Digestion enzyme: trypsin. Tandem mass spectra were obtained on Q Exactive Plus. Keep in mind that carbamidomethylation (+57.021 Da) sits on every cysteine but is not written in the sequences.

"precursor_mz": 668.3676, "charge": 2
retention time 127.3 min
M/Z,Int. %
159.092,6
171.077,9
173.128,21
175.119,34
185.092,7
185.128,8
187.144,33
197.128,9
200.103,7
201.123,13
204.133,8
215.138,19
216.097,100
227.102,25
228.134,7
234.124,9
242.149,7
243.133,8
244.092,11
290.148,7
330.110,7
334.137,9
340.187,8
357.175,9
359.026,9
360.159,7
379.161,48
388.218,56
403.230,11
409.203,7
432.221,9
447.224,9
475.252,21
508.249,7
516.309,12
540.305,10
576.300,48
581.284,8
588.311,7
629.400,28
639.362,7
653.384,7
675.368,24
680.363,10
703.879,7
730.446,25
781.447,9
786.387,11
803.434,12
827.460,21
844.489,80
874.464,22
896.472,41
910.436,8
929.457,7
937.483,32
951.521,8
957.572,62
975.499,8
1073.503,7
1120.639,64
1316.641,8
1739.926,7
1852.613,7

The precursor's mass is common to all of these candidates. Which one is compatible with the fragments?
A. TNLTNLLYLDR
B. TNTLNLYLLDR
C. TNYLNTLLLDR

Option C, TNYLNTLLLDR.

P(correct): 99%
Fragment matches: [(175.119, "y1"), (187.144, "int(TL-CO)"), (197.128, "int(TL-H2O)"), (215.138, "int(TL)"), (216.097, "b2"), (228.134, "int(LN)"), (290.148, "y2"), (379.161, "b3"), (403.230, "y3"), (516.309, "y4"), (629.400, "y5"), (730.446, "y6"), (827.460, "y7-NH3"), (844.489, "y7"), (957.572, "y8"), (1120.639, "y9")]